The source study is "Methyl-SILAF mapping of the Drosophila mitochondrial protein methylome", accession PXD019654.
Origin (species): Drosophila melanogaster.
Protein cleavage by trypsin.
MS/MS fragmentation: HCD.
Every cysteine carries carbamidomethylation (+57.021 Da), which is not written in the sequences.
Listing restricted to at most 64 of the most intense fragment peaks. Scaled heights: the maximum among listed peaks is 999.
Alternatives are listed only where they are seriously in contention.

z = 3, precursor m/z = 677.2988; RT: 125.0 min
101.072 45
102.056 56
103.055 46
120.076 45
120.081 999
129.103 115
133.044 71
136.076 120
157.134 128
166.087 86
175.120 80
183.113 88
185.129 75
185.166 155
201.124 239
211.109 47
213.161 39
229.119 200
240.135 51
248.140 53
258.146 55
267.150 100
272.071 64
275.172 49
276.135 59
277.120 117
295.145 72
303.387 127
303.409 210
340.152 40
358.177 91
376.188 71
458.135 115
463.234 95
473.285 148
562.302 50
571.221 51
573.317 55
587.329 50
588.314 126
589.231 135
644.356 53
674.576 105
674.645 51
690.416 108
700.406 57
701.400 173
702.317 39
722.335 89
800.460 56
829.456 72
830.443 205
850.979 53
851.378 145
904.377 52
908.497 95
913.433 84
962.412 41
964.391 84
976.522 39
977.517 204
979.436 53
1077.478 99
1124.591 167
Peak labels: y2 275.172; y4 463.234; y5 562.302; y6 722.335; y7 851.378; y8 979.436; b5 589.231; b6 702.317; b8 904.377; y1-18 129.103; y2-17 258.146; y8-17 962.412; b2-18 272.071; b4-18 458.135; b5-18 571.221; a1 102.056; Imm-Q 101.072; Imm-F 120.081; Imm-C(cam) 133.044
Best match: ECADLISDFQECVGMQK [secure]
Molecular formula: C83H132N22O31S3 | Precursor mass error: +7.6 ppm | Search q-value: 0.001 | Species: Drosophila melanogaster | Precursor neutral mass: 2028.875 Da